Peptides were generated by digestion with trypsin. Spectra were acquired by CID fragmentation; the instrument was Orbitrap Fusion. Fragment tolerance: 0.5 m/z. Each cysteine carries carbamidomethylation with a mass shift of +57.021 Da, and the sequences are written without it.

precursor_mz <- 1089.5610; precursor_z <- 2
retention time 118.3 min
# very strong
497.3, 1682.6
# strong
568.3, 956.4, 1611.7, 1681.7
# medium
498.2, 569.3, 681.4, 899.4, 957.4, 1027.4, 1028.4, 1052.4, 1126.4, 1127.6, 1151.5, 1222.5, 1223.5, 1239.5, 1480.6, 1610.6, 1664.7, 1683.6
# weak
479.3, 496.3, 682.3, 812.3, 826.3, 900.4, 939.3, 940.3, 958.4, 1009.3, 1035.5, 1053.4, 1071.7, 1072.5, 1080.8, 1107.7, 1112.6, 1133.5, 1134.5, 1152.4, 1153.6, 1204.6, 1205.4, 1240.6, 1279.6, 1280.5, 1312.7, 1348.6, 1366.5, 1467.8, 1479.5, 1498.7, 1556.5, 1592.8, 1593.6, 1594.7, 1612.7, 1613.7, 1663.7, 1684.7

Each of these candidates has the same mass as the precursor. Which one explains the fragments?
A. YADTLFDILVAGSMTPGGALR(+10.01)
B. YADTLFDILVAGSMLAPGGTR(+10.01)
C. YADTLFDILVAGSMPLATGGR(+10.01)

B
Matched b and y ion counts: 15 for A, 19 for B and 16 for C.

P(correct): 99%
Ions assigned: y5 (497.3) | y5 isotope (498.2) | y6 (568.3) | y6 isotope (569.3) | y7 (681.4) | y7 isotope (682.3) | y8 (812.3) | b7 (826.3) | y9 (899.4) | y9 isotope (900.4) | b8 (939.3) | b8 isotope (940.3) | y10 (956.4) | y10 isotope (957.4) | y11 (1027.4) | y11 isotope (1028.4) | b9 (1052.4) | b9 isotope (1053.4) | precursor-H2O++ (1080.8) | y12 (1126.4) | y12 isotope (1127.6) | b10-H2O (1133.5) | b10-NH3 (1134.5) | b10 (1151.5) | b10 isotope (1152.4) | b11-H2O (1204.6) | b11 (1222.5) | b11 isotope (1223.5) | y13 (1239.5) | y13 isotope (1240.6) | b12 (1279.6) | b12 isotope (1280.5) | b13-H2O (1348.6) | b13 (1366.5) | y15 (1467.8) | b14-H2O (1479.5) | b15-H2O (1592.8) | b15-NH3 (1593.6) | b15-NH3 isotope (1594.7) | b15 (1610.6) | b16-H2O (1663.7) | b16 (1681.7)